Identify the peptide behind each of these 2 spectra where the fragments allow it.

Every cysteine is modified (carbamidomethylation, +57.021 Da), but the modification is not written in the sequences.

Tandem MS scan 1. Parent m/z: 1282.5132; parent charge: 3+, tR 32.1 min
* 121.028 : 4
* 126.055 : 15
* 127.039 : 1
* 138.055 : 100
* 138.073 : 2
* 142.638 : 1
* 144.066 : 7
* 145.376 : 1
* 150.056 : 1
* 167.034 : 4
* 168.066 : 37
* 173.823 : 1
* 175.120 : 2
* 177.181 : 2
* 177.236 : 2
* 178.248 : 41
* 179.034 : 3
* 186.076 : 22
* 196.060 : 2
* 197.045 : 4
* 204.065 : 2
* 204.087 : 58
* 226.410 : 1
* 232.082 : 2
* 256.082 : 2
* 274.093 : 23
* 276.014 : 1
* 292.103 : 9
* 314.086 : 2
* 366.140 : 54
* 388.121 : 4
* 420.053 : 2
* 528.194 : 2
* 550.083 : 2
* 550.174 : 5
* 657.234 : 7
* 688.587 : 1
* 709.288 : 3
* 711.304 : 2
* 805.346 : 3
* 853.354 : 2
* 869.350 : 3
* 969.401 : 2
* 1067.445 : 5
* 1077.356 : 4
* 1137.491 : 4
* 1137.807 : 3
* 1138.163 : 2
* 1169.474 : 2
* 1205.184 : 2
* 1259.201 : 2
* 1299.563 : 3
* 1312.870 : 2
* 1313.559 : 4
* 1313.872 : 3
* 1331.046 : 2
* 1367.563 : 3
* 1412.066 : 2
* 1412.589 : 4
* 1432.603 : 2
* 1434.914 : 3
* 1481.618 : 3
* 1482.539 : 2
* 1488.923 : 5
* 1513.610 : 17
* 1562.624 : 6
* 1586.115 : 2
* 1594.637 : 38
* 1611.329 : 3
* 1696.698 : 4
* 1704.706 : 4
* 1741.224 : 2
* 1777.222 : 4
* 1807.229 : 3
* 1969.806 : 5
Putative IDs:
1. ETCEHNHRQCSRHAFCTDYATGFCCHCQSK via the M+1 peak [0.60]
2. something unlisted [0.40]
Neutral mass: 3844.518 Da (M+1 peak)
Peak assignments:
1594.637 y25^2
657.234 b5
1513.610 b24^2
1586.115 y25-17^2

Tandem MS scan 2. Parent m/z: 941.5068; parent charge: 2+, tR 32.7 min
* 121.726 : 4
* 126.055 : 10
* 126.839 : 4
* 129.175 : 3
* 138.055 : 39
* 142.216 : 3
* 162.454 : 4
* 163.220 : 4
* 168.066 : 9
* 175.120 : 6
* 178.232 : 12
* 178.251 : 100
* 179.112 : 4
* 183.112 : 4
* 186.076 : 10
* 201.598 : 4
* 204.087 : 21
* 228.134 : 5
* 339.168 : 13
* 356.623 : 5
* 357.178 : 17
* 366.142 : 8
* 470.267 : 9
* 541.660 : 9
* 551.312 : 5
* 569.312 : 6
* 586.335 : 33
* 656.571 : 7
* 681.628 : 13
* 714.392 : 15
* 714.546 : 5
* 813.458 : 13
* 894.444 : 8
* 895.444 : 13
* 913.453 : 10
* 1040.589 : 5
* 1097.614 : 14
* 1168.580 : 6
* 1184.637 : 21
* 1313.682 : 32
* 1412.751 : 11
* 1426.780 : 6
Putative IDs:
1. EINLMLSTYAKLLSER via the M+1 peak [0.15]
2. DIKLENLMLDKDGHIK [0.10]
3. VENIIRGM(+15.99)SHSPSVALR [0.05]
4. something unlisted [0.70]
Neutral mass: 1880.999 Da (M+1 peak)
Peak assignments (best match):
175.120 y1
357.178 b3
470.267 b4
714.392 b6
339.168 b3-18

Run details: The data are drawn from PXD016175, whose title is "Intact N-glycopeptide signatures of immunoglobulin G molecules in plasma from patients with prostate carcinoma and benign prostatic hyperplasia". The sample was taken from Homo sapiens. Experimental condition: material: blood plasma, purified IgG; clinical group: benign prostatic hyperplasia; extract: HILIC N-glycopeptide enrichment. Enzymatic digestion was performed using trypsin. Instrument and fragmentation method: Orbitrap Fusion Lumos, HCD.